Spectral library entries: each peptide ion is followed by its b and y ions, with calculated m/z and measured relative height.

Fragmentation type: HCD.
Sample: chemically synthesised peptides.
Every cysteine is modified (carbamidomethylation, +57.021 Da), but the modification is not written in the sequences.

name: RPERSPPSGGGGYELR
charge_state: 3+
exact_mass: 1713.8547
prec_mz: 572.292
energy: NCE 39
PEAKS
175.119(100.0) <y(1)>
254.161(14.0) <b(2)>
270.156(43.0) <b(4)²⁺>
288.203(95.0) <y(2)>
313.672(9.0) <b(5)²⁺>
383.204(38.0) <b(3)>
417.246(7.0) <y(3)>
496.743(12.0) <y(10)²⁺>
539.305(8.0) <b(4)>
539.773(5.0) <b(11)²⁺>
545.270(27.0) <y(11)²⁺>
568.284(29.0) <b(12)²⁺>
580.309(8.0) <y(4)>
637.330(8.0) <y(5)>
649.815(27.0) <b(13)²⁺>
666.836(11.0) <y(13)²⁺>
694.352(14.0) <y(6)>
714.337(73.0) <b(14)²⁺>
731.358(5.0) <y(14)²⁺>
751.373(17.0) <y(7)>
770.879(12.0) <b(15)²⁺>
779.884(66.0) <y(15)²⁺>
808.395(40.0) <y(8)>
895.427(53.0) <y(9)>
992.480(43.0) <y(10)>
1089.532(34.0) <y(11)>
1176.564(13.0) <y(12)>

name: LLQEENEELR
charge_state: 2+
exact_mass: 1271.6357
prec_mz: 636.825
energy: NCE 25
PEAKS
175.119(15.5) <y(1)>
227.175(54.6) <b(2)>
288.203(18.6) <y(2)>
355.234(27.8) <b(3)>
395.190(2.1) <y(6)²⁺>
417.246(17.5) <y(3)>
484.277(9.3) <b(4)>
523.741(100.0) <y(8)²⁺>
546.288(12.4) <y(4)>
580.283(35.1) <y(9)²⁺>
613.319(5.2) <b(5)>
660.331(33.0) <y(5)>
789.374(39.2) <y(6)>
856.405(2.1) <b(7)>
918.416(93.8) <y(7)>
985.447(2.1) <b(8)>
1046.475(93.8) <y(8)>
1098.531(1.0) <b(9)>
1159.559(6.2) <y(9)>

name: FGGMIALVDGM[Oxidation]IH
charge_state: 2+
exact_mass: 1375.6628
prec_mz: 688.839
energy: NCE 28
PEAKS
156.077(17.0) <y(1)>
205.097(7.0) <b(2)>
262.119(50.0) <b(3)>
269.161(7.0) <y(2)>
393.159(44.0) <b(4)>
416.196(3.0) <y(3)>
473.218(24.0) <y(4)>
492.763(1.0) <y(9)²⁺>
506.243(21.0) <b(5)>
577.280(25.0) <b(6)>
588.245(42.0) <y(5)>
687.313(62.0) <y(6)>
690.364(11.0) <b(7)>
789.433(6.0) <b(8)>
800.397(57.0) <y(7)>
871.434(100.0) <y(8)>
904.460(2.0) <b(9)>
984.518(37.0) <y(9)>
1115.559(2.0) <y(10)>
1172.580(3.0) <y(11)>
1229.602(3.0) <y(12)>

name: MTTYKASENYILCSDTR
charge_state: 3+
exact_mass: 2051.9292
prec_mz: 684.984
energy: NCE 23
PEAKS
233.095(5.7) <b(2)>
276.167(9.4) <y(2)>
319.632(7.6) <y(5)²⁺>
376.174(17.0) <y(6)²⁺>
391.194(3.8) <y(3)>
432.716(5.7) <y(7)²⁺>
478.226(15.1) <y(4)>
513.732(7.6) <b(9)²⁺>
514.247(5.7) <y(8)²⁺>
595.263(35.8) <b(10)²⁺>
638.256(56.6) <y(5)>
651.805(15.1) <b(11)²⁺>
679.306(15.1) <y(11)²⁺>
708.347(3.8) <b(12)²⁺>
751.340(100.0) <y(6)>
864.424(22.6) <y(7)>
910.928(18.9) <y(15)²⁺>
912.413(5.7) <b(8)>
961.452(7.6) <y(16)²⁺>
1026.456(17.0) <b(9)>
1027.488(9.4) <y(8)>
1189.519(32.1) <b(10)>
1302.604(9.4) <b(11)>

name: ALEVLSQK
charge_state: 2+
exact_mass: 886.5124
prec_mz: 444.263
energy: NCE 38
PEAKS
147.113(32.0) <y(1)>
185.128(67.0) <b(2)>
275.171(26.0) <y(2)>
314.171(15.0) <b(3)>
362.203(100.0) <y(3)>
475.287(54.0) <y(4)>
574.356(37.0) <y(5)>
703.398(37.0) <y(6)>
816.483(2.0) <y(7)>

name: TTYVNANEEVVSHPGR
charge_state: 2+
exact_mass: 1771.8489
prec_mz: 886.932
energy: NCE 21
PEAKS
329.193(100.0) <y(3)>
366.166(21.0) <b(3)>
465.234(19.0) <b(4)>
466.252(29.0) <y(4)>
553.284(44.0) <y(5)>
579.277(11.0) <b(5)>
650.314(8.0) <b(6)>
652.353(21.0) <y(6)>
654.818(15.0) <y(12)²⁺>
704.352(17.0) <y(13)²⁺>
751.421(12.0) <y(7)>
785.884(41.0) <y(14)²⁺>
880.464(10.0) <y(8)>
893.400(5.0) <b(8)>
1009.506(10.0) <y(9)>
1121.511(8.0) <b(10)>
1123.549(20.0) <y(10)>
1194.586(15.0) <y(11)>
1220.579(9.0) <b(11)>
1308.629(36.0) <y(12)>
1407.698(10.0) <y(13)>
1444.670(32.0) <b(13)>

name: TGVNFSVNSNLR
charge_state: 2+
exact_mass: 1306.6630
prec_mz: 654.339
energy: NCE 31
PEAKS
159.076(20.0) <b(2)>
175.119(7.0) <y(1)>
258.145(17.0) <b(3)>
288.203(3.0) <y(2)>
372.188(13.0) <b(4)>
402.246(4.0) <y(3)>
468.749(2.0) <y(8)²⁺>
489.278(11.0) <y(4)>
519.256(7.0) <b(5)>
603.321(39.0) <y(5)>
606.288(2.0) <b(6)>
702.389(34.0) <y(6)>
789.421(100.0) <y(7)>
936.490(46.0) <y(8)>
1050.533(54.0) <y(9)>
1149.601(2.0) <y(10)>
1206.623(1.0) <y(11)>